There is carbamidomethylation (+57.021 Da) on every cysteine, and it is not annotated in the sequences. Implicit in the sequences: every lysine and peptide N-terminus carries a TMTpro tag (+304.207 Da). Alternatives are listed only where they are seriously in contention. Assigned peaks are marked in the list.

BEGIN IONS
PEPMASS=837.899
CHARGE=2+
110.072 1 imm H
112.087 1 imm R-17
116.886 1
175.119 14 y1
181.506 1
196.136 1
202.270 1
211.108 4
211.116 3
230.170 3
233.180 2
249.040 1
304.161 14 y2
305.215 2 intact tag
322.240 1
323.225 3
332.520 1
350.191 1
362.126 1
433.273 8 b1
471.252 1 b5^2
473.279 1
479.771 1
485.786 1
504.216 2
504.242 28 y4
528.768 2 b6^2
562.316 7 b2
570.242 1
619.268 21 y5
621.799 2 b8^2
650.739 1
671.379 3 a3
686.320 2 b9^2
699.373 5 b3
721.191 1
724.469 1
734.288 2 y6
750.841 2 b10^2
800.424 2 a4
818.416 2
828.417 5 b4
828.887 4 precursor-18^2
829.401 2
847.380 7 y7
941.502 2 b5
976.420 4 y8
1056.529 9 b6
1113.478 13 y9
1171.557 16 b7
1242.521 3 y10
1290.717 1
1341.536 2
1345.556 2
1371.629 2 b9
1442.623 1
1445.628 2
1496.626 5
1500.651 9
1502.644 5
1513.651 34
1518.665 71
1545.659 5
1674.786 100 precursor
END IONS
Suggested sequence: QQ(deam)HELDDAEER (0.99)
Mods: deamidation on Q2 | Molecular formula: C62[13C]7H108N18[15N]2O28 | Share of listed intensity explained: 61% | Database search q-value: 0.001 | Protein: Myosin heavy chain, cardiac muscle isoform isoform X3 (LOC103050634, A0A9F2QWV4) | Residues: 1989-1999 | Organism: Python bivittatus | Order taken from the database: none

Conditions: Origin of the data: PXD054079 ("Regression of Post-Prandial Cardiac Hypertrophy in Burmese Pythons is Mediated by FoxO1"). Sample from Python bivittatus. Proteins were digested with trypsin. For these measurements the instrument was Q Exactive HF-X. Processing: isotope clusters collapsed and converted to charge 1; other peaks left as measured.